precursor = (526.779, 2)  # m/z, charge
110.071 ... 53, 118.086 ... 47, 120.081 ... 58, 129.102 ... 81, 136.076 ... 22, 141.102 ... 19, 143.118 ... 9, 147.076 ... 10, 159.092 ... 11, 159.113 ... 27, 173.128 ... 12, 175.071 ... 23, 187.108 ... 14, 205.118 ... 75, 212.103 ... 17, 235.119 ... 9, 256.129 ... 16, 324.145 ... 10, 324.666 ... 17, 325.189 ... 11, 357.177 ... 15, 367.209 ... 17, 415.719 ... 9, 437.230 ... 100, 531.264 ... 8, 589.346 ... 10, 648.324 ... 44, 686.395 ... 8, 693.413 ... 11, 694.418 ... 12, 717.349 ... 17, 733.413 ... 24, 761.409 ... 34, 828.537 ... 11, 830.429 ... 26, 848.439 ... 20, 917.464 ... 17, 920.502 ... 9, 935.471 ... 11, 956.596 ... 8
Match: IWHPNISSV - firm, 99%
PTMs: none
Elemental formula: C49H73N13O13
Explained intensity: 61%
Cleavages seen: 5 of 8
Source protein: Ubiquitin-conjugating enzyme E2 K (UBE2K, P61086)
Residues: 79-87
Taxon: Homo sapiens
Ion assignments:
ion	m/z
y1 +V	118.086
y2 +S	205.118
b3 +IWH	437.230
b5 +PN	648.324
b5^2+	324.666
b6 +I	761.409
b7 +S	848.439
b8 +S	935.471
y2-18	187.108
b7-18	830.429
b7-18^2+	415.719
b8-18	917.464
a6	733.413
internal SS-28	147.076
internal SS	175.071
internal PN	212.103
internal HP	235.119
internal WH	324.145
internal PNI	325.189
Imm-H	110.071
Imm-W	159.092

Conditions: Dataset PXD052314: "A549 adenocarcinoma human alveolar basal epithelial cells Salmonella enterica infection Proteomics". The study covers Escherichia coli and Homo sapiens. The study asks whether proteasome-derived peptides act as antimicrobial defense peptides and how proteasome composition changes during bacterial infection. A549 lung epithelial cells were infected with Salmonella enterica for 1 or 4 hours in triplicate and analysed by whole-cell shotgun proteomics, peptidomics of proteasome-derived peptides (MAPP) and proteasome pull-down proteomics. Recorded for this sample: strain: A549; material: cells. Take into account that no protease digestion was applied to these peptides. MS2 spectra: HCD, acquired on Orbitrap Exploris 480.